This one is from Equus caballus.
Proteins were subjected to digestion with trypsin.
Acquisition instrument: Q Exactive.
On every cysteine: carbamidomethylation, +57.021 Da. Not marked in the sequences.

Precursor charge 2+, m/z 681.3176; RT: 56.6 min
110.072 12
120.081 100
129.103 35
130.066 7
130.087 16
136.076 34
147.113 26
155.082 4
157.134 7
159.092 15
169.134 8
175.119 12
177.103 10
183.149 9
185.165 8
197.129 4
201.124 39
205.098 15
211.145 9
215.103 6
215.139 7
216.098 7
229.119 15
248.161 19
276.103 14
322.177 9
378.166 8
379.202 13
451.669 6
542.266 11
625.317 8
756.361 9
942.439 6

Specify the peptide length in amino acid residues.
Peptide length = 11 residues.

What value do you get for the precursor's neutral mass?
1360.621 Da, obtained as 2 × (m/z − 1.00728).

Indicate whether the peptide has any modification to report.
No modifications to list.

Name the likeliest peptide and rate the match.
FGTNWDVYMTK (confidence 0.99)

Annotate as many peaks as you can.
147.113	y1 +K
248.161	y2 +T
379.202	y3 +M
542.266	y4 +Y
756.361	y6 +DV
942.439	y7 +W
205.098	b2 +FG
129.103	y1-H2O
130.087	y1-NH3
177.103	a2
215.103	int(DV)
216.098	int(TN)
378.166	int(DVY)
120.081	F immonium
136.076	Y immonium
159.092	W immonium

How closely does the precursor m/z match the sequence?
The calculated m/z equals 681.3134; accordingly, the error equals +6.2 ppm.

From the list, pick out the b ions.
b2.

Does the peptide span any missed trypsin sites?
Zero.